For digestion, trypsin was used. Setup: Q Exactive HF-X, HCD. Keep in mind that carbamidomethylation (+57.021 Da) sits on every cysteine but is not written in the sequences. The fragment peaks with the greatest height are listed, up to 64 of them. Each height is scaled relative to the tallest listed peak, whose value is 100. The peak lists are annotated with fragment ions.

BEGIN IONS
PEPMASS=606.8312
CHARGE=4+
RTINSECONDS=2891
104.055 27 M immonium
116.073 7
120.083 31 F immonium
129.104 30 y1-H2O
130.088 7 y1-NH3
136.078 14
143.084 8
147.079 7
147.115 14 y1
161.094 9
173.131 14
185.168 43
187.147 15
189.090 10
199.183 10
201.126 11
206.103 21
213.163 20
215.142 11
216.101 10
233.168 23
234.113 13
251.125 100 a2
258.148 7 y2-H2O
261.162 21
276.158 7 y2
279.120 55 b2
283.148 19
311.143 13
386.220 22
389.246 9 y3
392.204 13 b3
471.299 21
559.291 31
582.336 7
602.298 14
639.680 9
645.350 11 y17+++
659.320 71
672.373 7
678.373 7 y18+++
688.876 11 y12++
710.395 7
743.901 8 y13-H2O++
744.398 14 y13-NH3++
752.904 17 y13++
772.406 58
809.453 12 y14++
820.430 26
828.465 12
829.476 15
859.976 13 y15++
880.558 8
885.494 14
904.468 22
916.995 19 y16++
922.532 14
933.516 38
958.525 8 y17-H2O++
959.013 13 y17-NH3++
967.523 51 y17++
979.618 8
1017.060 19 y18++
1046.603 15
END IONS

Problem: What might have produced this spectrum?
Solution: MFIVTNTIQTEKDATDKVIEK
Certainty: secure, 99%
Lower-ranked matches: none found
Apparently also in the isolation window: KFTVTENIILGSEPNR/3 at m/z 606.67, with 386.220 (y3), 602.298 (y5), 659.320 (y6), 772.406 (y7), 820.430 (b7), 885.494 (y8), 933.516 (b8), 1046.603 (b9)